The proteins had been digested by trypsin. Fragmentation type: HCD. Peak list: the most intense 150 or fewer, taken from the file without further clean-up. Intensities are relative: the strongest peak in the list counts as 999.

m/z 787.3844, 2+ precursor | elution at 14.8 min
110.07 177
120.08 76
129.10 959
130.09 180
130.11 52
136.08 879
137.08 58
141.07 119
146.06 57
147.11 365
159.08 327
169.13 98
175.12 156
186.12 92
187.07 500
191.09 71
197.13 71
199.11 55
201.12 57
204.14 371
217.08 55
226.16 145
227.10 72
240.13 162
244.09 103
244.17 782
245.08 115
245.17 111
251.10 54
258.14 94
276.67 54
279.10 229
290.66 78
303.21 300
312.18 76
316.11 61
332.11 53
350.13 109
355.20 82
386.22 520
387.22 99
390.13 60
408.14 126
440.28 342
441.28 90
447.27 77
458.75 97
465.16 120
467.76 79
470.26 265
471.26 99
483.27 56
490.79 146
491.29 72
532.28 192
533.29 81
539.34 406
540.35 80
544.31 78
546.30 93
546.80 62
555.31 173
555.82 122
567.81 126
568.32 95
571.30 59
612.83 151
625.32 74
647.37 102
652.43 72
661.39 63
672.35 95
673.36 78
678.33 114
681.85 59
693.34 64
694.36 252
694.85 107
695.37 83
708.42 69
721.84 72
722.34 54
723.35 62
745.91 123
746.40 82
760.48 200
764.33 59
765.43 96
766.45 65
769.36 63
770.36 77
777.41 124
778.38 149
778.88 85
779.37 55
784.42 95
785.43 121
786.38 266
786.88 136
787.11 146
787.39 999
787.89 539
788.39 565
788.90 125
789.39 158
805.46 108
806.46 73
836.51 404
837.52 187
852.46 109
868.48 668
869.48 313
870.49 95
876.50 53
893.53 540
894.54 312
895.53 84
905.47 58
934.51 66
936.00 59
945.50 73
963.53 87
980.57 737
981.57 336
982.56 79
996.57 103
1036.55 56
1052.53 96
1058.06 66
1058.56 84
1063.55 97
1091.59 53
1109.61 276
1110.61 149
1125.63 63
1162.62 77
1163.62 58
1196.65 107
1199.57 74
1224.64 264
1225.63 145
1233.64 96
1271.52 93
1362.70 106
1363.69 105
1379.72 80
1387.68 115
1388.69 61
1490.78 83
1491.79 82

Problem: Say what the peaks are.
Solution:
110.07	immonium H
129.10	y1-H2O
130.09	y1-NH3
130.11	y1-H2O isotope
136.08	immonium Y
137.08	immonium Y isotope
147.11	y1
159.08	a2
187.07	b2
201.12	SI internal
217.08	ES internal
245.08	DE internal
251.10	YD-CO internal
279.10	YD internal
303.21	y2
350.13	b3
355.20	GPSI internal
408.14	EYD internal
440.28	y3
441.28	y3 isotope
447.27	y8^2+
465.16	b4
490.79	y9^2+
491.29	y9^2+ isotope
539.34	y4
540.35	y4 isotope
546.30	y10-H2O^2+
546.80	y10-H2O^2+ isotope
555.31	y10^2+
555.82	y10^2+ isotope
612.83	y11^2+
652.43	y5
694.36	y12^2+
778.38	parent-H2O^2+
787.39	parent^2+
787.89	parent^2+ isotope
788.39	parent^2+ 2nd isotope
788.90	parent^2+ 3rd isotope
836.51	y7
837.52	y7 isotope
876.50	y8-NH3
893.53	y8
894.54	y8 isotope
980.57	y9
981.57	y9 isotope
1091.59	y10-H2O
1109.61	y10
1110.61	y10 isotope
1224.64	y11

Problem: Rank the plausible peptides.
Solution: GEYDESGPSIVHRK [secure, 99%]
Likely also present: GEGEFFEDKKEEK, charge 2, m/z 786.37; its peaks: b3 244.09, y5 661.39, y7 905.47, y8 1052.53